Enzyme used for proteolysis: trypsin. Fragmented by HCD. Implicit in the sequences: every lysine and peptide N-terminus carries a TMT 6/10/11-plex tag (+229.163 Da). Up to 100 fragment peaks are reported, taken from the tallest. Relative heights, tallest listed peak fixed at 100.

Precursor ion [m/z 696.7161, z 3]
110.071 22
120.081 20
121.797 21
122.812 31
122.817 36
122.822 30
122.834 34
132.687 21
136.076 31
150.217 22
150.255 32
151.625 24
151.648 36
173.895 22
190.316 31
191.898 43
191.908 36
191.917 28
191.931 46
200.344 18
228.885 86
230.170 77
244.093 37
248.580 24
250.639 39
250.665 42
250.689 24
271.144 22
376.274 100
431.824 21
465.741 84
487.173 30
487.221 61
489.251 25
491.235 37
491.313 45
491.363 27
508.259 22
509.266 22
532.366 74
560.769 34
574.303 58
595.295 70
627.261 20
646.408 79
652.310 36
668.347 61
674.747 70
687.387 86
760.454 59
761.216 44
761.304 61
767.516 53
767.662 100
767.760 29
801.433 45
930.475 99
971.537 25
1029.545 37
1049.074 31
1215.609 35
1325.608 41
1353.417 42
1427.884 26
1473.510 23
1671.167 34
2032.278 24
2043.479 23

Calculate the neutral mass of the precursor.
Using (m/z − 1.00728) × 3, the mass is 2087.126 Da.

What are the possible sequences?
DAASLNEVADLNNGVK
Est. probability: 99%

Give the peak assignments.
{"230.170": "intact tag", "376.274": "y1", "532.366": "y3", "574.303": "b4", "646.408": "y4", "687.387": "b5", "760.454": "y5", "801.433": "b6", "930.475": "b7", "971.537": "y7-NH3", "1029.545": "b8", "1215.609": "b10"}

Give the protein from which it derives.
Malonyl CoA-acyl carrier protein transacylase (HWN39_00865, A0A7Y7QDF6), residues 290 to 305 (not unique: other genes encoding it, 3).

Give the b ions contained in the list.
b4, b5, b6, b7, b8 and b10.

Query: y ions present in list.
y1, y3, y4 and y5.

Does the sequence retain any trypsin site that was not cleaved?
Zero missed sites.